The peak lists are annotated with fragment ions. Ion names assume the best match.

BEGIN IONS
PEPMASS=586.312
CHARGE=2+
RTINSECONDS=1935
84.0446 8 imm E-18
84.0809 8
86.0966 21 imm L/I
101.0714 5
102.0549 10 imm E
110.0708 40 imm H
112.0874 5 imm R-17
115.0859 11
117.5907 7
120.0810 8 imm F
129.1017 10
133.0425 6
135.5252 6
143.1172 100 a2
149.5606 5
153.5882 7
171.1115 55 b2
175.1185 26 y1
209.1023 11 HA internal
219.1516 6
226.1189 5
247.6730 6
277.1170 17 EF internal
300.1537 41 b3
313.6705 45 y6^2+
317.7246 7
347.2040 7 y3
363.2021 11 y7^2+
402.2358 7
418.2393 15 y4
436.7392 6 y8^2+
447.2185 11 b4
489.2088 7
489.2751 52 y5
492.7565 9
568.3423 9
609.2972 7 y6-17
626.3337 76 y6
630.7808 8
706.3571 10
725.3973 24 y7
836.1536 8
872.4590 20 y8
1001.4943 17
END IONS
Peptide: GIEFVHAAATR (confidence 0.99)
Molecular formula: C52H82N16O15; Explained intensity: 79%; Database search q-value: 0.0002; Protein's organism: Nitrospira moscoviensis; Measured neutral mass: 1170.609 Da; Stretches of unproven order: G1-I2, A9-T10

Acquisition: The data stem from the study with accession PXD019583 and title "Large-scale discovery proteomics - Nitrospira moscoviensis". The sample material stems from Nitrospira moscoviensis. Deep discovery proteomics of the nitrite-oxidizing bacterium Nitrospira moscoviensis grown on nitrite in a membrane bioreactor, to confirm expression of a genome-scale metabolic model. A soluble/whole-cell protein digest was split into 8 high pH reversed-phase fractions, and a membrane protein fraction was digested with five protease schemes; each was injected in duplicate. Recorded for this sample: run type: fraction series; strain: M-1; genome: NZ_CP011801.1; material: cells; medium: NOB mineral salts medium with nitrite; setting: membrane bioreactor, steady state; extract: soluble protein fraction, high pH reversed-phase fractionated; fraction: high pH fraction 5. Enzyme used for proteolysis: trypsin. Tandem mass spectra were obtained on Q Exactive.